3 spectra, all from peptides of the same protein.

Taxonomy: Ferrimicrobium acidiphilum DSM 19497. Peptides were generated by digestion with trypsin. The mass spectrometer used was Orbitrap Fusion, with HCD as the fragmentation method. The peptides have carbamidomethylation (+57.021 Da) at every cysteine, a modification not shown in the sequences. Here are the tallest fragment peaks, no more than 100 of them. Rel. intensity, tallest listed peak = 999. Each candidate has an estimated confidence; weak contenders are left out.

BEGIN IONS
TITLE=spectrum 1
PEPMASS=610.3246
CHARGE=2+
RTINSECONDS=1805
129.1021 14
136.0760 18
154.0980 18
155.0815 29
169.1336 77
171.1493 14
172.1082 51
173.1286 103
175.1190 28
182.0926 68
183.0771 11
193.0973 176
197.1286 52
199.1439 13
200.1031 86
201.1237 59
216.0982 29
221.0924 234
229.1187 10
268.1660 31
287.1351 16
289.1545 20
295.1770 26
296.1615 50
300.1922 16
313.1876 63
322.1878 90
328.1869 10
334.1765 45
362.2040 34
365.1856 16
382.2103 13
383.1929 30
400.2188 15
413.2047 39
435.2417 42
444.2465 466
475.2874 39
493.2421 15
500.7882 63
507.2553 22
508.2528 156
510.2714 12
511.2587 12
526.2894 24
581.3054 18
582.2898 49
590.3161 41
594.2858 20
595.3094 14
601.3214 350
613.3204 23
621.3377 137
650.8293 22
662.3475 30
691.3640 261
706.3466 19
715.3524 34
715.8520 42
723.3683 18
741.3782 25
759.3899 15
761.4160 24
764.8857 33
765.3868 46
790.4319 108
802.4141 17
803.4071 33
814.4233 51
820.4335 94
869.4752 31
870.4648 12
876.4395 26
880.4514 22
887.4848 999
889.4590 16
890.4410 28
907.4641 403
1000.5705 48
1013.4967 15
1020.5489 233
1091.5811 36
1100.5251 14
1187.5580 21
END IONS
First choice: QAISQAIGEFR
Confidence in the match: 0.99
Peak identities: y8 at 907.46; prec-H2O++ at 601.32; y9 at 1020.55; y4 at 508.25; y5 at 621.34; y7 at 820.43; y2 at 322.19; b2 at 200.10; b2-H2O at 182.09; b3 at 313.19; a2 at 172.11; b3-NH3 at 296.16; b6-NH3 at 582.29; y10 at 1091.58; y7-NH3 at 803.41; b4-NH3 at 383.19; y8-NH3 at 890.44; y1 at 175.12; b3-H2O at 295.18; b9-H2O at 880.45; b6-H2O at 581.31; y7-H2O at 802.41; y8-H2O at 889.46; internal SQA at 287.14; b4 at 400.22; b4-H2O at 382.21; b5-H2O at 510.27; b2-NH3 at 183.08
Apparently also in the isolation window: SIVVELSSHDVGTVTER, 3+, precursor 609.99. Ions: b2 at 201.12; b3 at 300.19; y6 at 662.35; y7 at 761.42; y8 at 876.44; y9 at 1013.50

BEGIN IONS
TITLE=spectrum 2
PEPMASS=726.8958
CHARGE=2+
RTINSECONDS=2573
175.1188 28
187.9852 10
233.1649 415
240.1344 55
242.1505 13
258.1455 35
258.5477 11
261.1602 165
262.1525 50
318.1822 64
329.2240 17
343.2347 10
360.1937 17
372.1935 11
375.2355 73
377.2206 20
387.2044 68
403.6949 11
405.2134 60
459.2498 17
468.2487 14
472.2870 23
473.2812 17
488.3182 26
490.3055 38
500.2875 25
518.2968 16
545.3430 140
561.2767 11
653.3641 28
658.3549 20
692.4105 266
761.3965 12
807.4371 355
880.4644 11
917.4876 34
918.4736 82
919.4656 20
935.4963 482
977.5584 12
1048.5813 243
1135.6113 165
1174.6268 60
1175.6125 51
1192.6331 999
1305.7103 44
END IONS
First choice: FLGSLQDFGLLSR
Confidence in the match: 0.99
Peak identities: y11 at 1192.63; y8 at 935.50; a2 at 233.16; y7 at 807.44; y6 at 692.41; y9 at 1048.58; y10 at 1135.61; b2 at 261.16; y5 at 545.34; y8-NH3 at 918.47; y3 at 375.24; b4-H2O at 387.20; b3 at 318.18; b4 at 405.21; b11-NH3 at 1174.63; internal LGS-H2O at 240.13; y11-NH3 at 1175.61; y2 at 262.15; y12 at 1305.71; a5 at 490.31; internal LGS at 258.15; y8-H2O at 917.49; y12++ at 653.36; y1 at 175.12; y4 at 488.32; b5-H2O at 500.29; a4 at 377.22; y8-H2O++ at 459.25; b5 at 518.30; y8++ at 468.25; internal LQ at 242.15

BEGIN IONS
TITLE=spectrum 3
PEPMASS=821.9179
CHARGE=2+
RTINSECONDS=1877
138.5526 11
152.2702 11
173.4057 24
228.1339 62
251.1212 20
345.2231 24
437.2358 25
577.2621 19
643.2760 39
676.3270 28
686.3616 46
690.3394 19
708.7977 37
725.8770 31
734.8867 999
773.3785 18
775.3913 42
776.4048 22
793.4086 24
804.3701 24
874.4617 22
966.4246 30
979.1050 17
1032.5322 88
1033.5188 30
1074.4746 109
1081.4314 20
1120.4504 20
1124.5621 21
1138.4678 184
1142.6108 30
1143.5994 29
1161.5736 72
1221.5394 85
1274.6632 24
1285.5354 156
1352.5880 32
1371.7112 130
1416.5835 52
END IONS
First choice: SSPPIEGTVVSEDLGR
Confidence in the match: 0.99
Peak identities: y14++ at 734.89; y13 at 1371.71; y10 at 1032.53; y11 at 1161.57; y13++ at 686.36; y7 at 775.39; y14-H2O++ at 725.88; y6 at 676.33; y3 at 345.22; y12 at 1274.66; y8 at 874.46

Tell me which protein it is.
RNA polymerase sigma factor SigB (sigB, A0A0D8FSN5).

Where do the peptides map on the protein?
FLGSLQDFGLLSR (143-155), QAISQAIGEFR (247-257), SSPPIEGTVVSEDLGR (339-354).

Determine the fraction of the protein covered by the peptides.
The peptides include 40 of the 426 residues of the protein (9%).